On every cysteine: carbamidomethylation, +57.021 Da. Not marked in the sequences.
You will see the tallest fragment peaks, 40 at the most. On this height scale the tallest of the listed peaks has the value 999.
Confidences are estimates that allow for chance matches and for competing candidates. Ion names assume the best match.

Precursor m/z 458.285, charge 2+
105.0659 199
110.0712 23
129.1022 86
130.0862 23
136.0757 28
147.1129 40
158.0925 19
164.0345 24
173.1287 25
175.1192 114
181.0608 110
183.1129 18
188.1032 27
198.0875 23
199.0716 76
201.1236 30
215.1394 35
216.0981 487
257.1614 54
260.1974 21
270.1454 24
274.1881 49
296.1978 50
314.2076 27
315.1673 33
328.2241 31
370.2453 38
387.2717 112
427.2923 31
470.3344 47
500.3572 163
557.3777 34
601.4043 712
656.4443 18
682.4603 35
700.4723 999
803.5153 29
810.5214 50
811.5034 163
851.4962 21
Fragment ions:
700.4723  y6
601.4043  y5
216.0981  b2
500.3572  y4
811.5034  y7-17
175.1192  y1
387.2717  y3
199.0716  b2-17
257.1614  y2-17
296.1978  int. VTL-18
810.5214  y7-18
274.1881  y2
370.2453  y3-17
682.4603  y6-18
215.1394  int. TL
315.1673  b3
328.2241  int. TLI
427.2923  int. VTLI
201.1236  int. VT
314.2076  int. VTL
188.1032  a2
173.1287  int. VT-28
198.0875  b2-18
158.0925  y1-17
183.1129  int. VT-18
Hits:
1) SQVTLIVR (99%)
Mods: none
Formula: C40H74N12O12
Share of listed intensity explained: 82%
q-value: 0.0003

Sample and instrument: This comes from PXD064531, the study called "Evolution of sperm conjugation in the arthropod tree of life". Conditions of this sample: organism: Cuerna striata; material: spermatostyles (pooled from several males); extract: SDS-PAGE gel slice, in-gel tryptic digest; fraction: gel slice 4. Proteolysis was carried out with trypsin. MS used: Orbitrap Fusion Lumos.